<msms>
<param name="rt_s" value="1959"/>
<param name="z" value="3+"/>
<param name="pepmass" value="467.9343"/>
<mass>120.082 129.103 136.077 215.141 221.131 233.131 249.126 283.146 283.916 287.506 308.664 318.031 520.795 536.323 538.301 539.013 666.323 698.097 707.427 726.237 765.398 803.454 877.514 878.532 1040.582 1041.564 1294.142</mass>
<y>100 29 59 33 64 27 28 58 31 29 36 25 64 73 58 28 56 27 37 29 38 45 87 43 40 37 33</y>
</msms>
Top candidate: ITFYGLDVAFKK [high]
PTMs: none
Formula: C69H104N14O17
Error: +7.6 ppm
Matched intensity: 38%
Cleavages seen: 3 of 11
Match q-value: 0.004
Protein: Uncharacterized protein (C3Y92_18175, A0A4P6HP57)
Position in protein: 54-65
Neutral mass: 1400.781 Da
Annotation:
  120.082 F immonium
  129.103 y1-H2O
  136.077 Y immonium
  215.141 b2
  520.795 y9 2+
  803.454 y7-NH3
  877.514 y8
  1040.582 y9

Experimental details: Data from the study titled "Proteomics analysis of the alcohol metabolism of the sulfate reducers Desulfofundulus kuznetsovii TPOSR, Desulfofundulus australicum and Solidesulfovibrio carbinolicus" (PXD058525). Conditions of this sample: material: cells; genotype: wild type; treatment: electron donor: ethanol; dose: 20 mM; medium: sulfate basal medium with cobalt and vitamin B12; time: mid-exponential phase. The protein sample was treated with trypsin for digestion. The instrument in this experiment was Orbitrap Exploris 480; ions were fragmented by HCD.